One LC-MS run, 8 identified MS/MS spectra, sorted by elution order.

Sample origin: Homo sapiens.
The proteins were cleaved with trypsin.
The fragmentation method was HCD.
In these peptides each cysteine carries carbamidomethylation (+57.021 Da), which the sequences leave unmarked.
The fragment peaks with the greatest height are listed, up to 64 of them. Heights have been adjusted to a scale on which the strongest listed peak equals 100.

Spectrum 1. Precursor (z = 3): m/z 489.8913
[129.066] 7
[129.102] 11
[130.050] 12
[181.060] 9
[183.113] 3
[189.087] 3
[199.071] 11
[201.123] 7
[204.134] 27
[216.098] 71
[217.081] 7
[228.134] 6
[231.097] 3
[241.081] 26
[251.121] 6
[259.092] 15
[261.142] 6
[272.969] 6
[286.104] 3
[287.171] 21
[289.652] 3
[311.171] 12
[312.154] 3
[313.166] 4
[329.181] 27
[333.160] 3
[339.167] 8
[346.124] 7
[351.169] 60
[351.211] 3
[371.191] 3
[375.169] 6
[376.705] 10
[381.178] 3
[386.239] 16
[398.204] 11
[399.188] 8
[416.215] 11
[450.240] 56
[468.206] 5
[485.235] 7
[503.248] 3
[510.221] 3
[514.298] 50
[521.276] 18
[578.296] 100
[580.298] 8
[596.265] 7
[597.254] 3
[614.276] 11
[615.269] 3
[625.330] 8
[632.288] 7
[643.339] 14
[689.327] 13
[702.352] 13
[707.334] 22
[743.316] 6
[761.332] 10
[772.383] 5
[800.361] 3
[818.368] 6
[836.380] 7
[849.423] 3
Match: SQLSSEEEGAVM[Oxidation]GK
P(correct): 0.99
Marked peaks: y6 = 578.296, b2 = 216.098, y3 = 351.169, y4 = 450.240, y6-64 = 514.298, y2 = 204.134, b3 = 329.181, int(EE-18) = 241.081, y7 = 707.334, y3-64 = 287.171, y5 = 521.276, y4-64 = 386.239, int(EE) = 259.092, y7-64 = 643.339, y7-18 = 689.327, b3-18 = 311.171, b6-18 = 614.276, b4-18 = 398.204, b2-17 = 199.071, y1-18 = 129.102, b4 = 416.215, b7 = 761.332, b4-17 = 399.188, b6 = 632.288, int(SEE) = 346.124, int(SE) = 217.081, y8 = 836.380, b5-18 = 485.235, int(GA) = 129.066, int(LS) = 201.123, y5(2+) = 261.142, y8-18 = 818.368, int(GAV) = 228.134, b7-18 = 743.316, int(GAVM[Oxidation]) = 375.169, y8-64 = 772.383, y6(2+) = 289.652, b5 = 503.248, int(LS-18) = 183.113, b3-17 = 312.154, int(SE-28) = 189.087, int(EE-28) = 231.097, y3-18 = 333.160

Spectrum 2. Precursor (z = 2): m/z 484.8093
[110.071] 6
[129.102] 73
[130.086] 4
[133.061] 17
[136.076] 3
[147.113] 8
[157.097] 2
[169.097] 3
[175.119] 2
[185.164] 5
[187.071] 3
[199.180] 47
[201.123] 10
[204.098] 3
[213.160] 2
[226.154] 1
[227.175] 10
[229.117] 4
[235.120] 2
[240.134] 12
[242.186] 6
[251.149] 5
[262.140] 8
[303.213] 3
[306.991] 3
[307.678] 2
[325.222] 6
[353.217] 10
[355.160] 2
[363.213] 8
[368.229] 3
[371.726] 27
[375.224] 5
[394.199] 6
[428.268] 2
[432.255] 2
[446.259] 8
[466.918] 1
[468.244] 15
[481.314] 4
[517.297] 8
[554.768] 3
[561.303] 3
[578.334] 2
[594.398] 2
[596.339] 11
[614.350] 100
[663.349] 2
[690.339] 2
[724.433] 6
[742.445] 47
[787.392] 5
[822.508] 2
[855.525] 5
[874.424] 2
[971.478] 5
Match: LIKPAALDK
P(correct): 0.99
Marked peaks: y6 = 614.350, y1-18 = 129.102, a2 = 199.180, y7 = 742.445, y7(2+) = 371.726, int(PAALD) = 468.244, int(PAA) = 240.134, y6-18 = 596.339, int(LD-28) = 201.123, b2 = 227.175, int(PAAL) = 353.217, y7-17(2+) = 363.213, y1 = 147.113, y5 = 517.297, y2 = 262.140, y4 = 446.259, int(IK) = 242.186, y7-18 = 724.433, y8 = 855.525, y3 = 375.224, y1-17 = 130.086, int(LD) = 229.117, int(PA) = 169.097, int(KPAA) = 368.229, b8 = 822.508, y6(2+) = 307.678, y8(2+) = 428.268, b6 = 594.398, int(KP) = 226.154

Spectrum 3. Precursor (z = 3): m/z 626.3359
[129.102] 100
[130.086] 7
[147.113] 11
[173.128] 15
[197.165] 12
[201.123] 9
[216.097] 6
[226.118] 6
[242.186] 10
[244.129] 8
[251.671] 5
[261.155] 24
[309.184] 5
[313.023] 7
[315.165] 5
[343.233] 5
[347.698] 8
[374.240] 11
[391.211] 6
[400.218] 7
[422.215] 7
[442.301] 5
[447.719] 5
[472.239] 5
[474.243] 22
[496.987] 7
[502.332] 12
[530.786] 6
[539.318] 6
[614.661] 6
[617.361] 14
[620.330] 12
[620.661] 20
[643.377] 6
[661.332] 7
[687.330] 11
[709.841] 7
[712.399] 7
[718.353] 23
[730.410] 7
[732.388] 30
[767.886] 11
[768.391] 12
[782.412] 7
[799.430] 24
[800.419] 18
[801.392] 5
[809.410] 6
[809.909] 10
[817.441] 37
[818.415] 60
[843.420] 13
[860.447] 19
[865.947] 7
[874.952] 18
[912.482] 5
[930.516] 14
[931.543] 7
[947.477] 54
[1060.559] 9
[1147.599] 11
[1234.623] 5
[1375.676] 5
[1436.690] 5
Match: KITVNSSSLSQDDKINK
P(correct): 0.99
Marked peaks: y1-18 = 129.102, y15(2+) = 818.415, y8 = 947.477, b8 = 817.441, y6 = 732.388, b8-18 = 799.430, y2 = 261.155, y13(2+) = 718.353, y8(2+) = 474.243, prec-17(3+) = 620.661, y7 = 860.447, y16(2+) = 874.952, b8-17 = 800.419, int(TV-28) = 173.128, y5 = 617.361, b9 = 930.516, y7-17 = 843.420, y4 = 502.332, prec-18(3+) = 620.330, y14(2+) isotope = 768.391, y3 = 374.240, y1 = 147.113, y10 = 1147.599, y14(2+) = 767.886, y15-18(2+) isotope = 809.909, b2 = 242.186, y9 = 1060.559, int(TV) = 201.123, y2-17 = 244.129, b7 = 730.410, y1-17 = 130.086, b8-18(2+) = 400.218, y13-17(2+) = 709.841, b7-18 = 712.399, y7-17(2+) = 422.215, b16(2+) = 865.947, y12(2+) = 661.332, y15-18(2+) = 809.410, int(SQ) = 216.097, y9(2+) = 530.786, b5-17 = 539.318, b6 = 643.377, b13 = 1375.676, y11 = 1234.623, b3 = 343.233, b4 = 442.301, y5(2+) = 309.184, int(DDKI) = 472.239, int(TVN) = 315.165, y4(2+) = 251.671

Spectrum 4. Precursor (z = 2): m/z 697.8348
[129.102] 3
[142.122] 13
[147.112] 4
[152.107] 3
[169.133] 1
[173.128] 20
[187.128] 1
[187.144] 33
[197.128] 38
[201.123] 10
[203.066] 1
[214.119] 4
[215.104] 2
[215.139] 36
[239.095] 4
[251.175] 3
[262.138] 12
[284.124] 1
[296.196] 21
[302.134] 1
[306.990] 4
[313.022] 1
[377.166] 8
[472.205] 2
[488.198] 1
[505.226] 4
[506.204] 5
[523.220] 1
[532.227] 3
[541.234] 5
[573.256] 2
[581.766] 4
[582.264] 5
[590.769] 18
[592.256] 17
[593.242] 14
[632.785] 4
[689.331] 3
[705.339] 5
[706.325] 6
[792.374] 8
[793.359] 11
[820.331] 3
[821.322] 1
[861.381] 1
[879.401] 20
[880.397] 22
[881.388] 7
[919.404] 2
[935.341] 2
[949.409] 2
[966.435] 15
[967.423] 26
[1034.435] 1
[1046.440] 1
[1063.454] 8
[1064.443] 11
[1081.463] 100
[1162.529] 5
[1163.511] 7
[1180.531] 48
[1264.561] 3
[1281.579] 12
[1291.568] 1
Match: ITVN[Deamidated]SSSLSQDDK
P(correct): 0.90
Not ruled out: ITVNSSSLSQ[Deamidated]DDK, 0.10
Marked peaks, assuming the first: y10 = 1081.463, y11 = 1180.531, b2-18 = 197.128, b2 = 215.139, a2 = 187.144, y8 isotope = 880.397, b3-18 = 296.196, int(TV-28) = 173.128, y8 = 879.401, y11(2+) = 590.769, y5 = 592.256, y9 = 966.435, y2 = 262.138, y12 = 1281.579, y10-17 = 1064.443, int(TV) = 201.123, y7 = 792.374, y3 = 377.166, y10-18 = 1063.454, y11-17 = 1163.511, y6 = 705.339, y11-18 = 1162.529, y10(2+) = 541.234, y11-18(2+) isotope = 582.264, y4 = 505.226, y1 = 147.112, y11-18(2+) = 581.766, y12-17(2+) = 632.785, y10-18(2+) = 532.227, y12-17 = 1264.561, y1-18 = 129.102, int(VN[Deamidated]) = 215.104, y9-17 = 949.409, int(VN[Deamidated]S) = 302.134, y4-17 = 488.198, int(VN[Deamidated]S-18) = 284.124, int(N[Deamidated]S) = 203.066

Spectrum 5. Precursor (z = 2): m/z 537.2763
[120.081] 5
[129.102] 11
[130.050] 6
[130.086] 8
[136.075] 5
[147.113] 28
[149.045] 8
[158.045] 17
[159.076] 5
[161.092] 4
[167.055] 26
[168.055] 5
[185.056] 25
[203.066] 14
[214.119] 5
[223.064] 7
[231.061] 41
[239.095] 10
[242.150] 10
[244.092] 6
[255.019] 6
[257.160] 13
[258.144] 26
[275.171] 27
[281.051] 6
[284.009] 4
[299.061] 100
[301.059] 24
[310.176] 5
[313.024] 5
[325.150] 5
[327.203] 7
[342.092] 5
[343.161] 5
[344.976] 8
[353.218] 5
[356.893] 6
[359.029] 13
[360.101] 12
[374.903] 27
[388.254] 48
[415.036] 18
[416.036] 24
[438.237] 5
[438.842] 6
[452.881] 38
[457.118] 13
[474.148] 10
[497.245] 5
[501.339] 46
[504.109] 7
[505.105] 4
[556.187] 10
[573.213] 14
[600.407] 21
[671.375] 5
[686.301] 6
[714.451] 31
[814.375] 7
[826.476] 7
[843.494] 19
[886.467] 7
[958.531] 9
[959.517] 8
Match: N[Deamidated]DENVILQK
P(correct): 0.99
Marked peaks: y3 = 388.254, y4 = 501.339, b2 = 231.061, y6 = 714.451, y1 = 147.113, y2 = 275.171, y2-17 = 258.144, y5 = 600.407, y7 = 843.494, b5 = 573.213, a2 = 203.066, b4-17 = 457.118, y2-18 = 257.160, b3 = 360.101, y1-18 = 129.102, b5-17 = 556.187, b4 = 474.148, int(LQ) = 242.150, y1-17 = 130.086, int(NVI) = 327.203, b6 = 686.301, int(EN) = 244.092, int(NV) = 214.119, int(ENV-18) = 325.150, b3-18 = 342.092, int(ENV) = 343.161

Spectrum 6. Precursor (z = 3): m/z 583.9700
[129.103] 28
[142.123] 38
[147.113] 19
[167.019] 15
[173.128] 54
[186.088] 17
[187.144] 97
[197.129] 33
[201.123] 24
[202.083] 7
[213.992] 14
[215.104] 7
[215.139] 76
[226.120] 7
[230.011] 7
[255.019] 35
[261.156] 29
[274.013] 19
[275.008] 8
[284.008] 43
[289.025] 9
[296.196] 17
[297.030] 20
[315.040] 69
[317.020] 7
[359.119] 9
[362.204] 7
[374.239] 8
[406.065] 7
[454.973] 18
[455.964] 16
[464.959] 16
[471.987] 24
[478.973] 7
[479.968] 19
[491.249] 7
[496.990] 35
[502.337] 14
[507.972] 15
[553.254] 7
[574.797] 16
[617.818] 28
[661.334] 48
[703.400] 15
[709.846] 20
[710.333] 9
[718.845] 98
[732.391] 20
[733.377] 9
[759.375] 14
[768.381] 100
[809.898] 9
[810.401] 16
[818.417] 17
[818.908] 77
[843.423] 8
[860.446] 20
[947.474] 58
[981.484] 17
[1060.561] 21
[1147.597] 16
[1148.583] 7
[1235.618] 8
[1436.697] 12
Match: ITVN[Deamidated]SSSLSQDDKINK
P(correct): 0.90
Marked peaks: y14(2+) = 768.381, y13(2+) = 718.845, a2 = 187.144, y15(2+) = 818.908, b2 = 215.139, y8 = 947.474, int(TV-28) = 173.128, y12(2+) = 661.334, b2-18 = 197.129, y2 = 261.156, y1-18 = 129.103, y11(2+) = 617.818, int(TV) = 201.123, y9 = 1060.561, y7 = 860.446, y6 = 732.391, y13-18(2+) = 709.846, y1 = 147.113, b3-18 = 296.196, y10 = 1147.597, y15-17(2+) = 810.401, y4 = 502.337, y14-18(2+) = 759.375, y13 = 1436.697, y15-18(2+) = 809.898, y13-17(2+) = 710.333, int(QDD) = 359.119, y3 = 374.239, y7-17 = 843.423, int(VN[Deamidated]) = 215.104

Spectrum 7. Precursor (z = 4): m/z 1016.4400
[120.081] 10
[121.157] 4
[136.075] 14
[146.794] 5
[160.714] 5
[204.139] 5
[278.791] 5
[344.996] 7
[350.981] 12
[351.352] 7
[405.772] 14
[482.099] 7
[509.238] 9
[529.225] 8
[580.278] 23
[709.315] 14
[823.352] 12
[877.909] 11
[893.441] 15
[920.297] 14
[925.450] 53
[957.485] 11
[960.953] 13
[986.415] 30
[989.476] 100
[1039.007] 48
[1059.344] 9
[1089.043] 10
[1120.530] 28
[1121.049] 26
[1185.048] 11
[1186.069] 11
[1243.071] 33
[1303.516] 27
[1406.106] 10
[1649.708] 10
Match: HEELAENYSDDFEDEYVGAPLTTKDEEM[Oxidation]PSKENSK
P(correct): 0.90
Marked peaks: y18(2+) = 989.476, y16(2+) = 925.450, y19(2+) = 1039.007, b8 = 986.415, y20(2+) = 1120.530, b11 = 1303.516, b5 = 580.278, y16-64(2+) = 893.441, b6 = 709.315, Y immonium = 136.075, y17(2+) = 960.953, b7 = 823.352, y21(2+) = 1185.048, F immonium = 120.081, b4 = 509.238

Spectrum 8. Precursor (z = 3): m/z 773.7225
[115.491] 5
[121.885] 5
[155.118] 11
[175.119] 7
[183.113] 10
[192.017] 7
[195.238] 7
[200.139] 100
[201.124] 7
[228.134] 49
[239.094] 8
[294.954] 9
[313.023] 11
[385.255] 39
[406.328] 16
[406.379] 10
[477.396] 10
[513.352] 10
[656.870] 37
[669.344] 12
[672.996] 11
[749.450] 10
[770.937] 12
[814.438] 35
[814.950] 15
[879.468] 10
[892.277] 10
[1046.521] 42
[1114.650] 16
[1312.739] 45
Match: NISTM[Oxidation]ESDLPTVEELMKPIR
P(correct): 0.90
Marked peaks: a2 = 200.139, b2 = 228.134, y11 = 1312.739, y18(2+) = 1046.521, y3 = 385.255, y11(2+) = 656.870, y14(2+) = 814.438, y9 = 1114.650, int(PTVEEL) = 669.344, y13(2+) = 770.937, int(IS-18) = 183.113, y4 = 513.352, y1 = 175.119, int(IS) = 201.124